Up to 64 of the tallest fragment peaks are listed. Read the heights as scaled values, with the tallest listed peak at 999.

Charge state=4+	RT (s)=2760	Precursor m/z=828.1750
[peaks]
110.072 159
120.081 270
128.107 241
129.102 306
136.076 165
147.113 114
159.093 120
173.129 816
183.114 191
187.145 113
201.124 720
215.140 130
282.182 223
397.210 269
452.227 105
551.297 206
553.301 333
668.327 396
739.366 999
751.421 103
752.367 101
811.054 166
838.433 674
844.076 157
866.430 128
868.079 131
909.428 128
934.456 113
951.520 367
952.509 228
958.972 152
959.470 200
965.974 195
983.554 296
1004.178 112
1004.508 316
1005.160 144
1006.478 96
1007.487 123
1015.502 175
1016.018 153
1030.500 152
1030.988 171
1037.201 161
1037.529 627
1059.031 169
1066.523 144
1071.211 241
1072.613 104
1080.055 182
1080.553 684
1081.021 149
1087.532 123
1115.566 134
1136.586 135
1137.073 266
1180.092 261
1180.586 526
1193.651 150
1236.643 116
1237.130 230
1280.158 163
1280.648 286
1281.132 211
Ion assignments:
147.11	y1
397.21	y3
553.30	y5
668.33	y6
739.37	y7
838.43	y8
951.52	y9
1080.55	y10
1193.65	y11
1280.16	y21^2
1004.18	y26^3
1037.20	y27^3
201.12	b2
751.42	b8
965.97	b17^2
1059.03	b18^2
1115.57	b19^2
1180.09	b20^2
1236.64	b21^2
129.10	y1-H2O
183.11	b2-H2O
282.18	b3-H2O
173.13	a2
110.07	H immonium
136.08	Y immonium
159.09	W immonium
1004.51	y26^3 13C
1180.59	b20^2 13C
Top candidate: VTVGSVAHPMEEKHWIEWIELVADGVSYK 0.90
Mods: none; Monoisotopic mass: 3308.6540 Da; Precursor mass error: +5.1 ppm; Taxon: Nitratidesulfovibrio vulgaris; Stretches of unproven order: V1-T2, G4-H8, P9-E17, G25-V26, S27-Y28

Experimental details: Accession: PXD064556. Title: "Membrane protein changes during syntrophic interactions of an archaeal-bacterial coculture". Species in the dataset: Nitratidesulfovibrio vulgaris str. Hildenborough and Methanococcus maripaludis S2. Recorded for this sample: material: whole cells; medium: CCMA medium, anaerobic, 37 °C; time: stationary phase. Peptides were produced with trypsin as the protease. Acquisition: HCD on Orbitrap Exploris 480.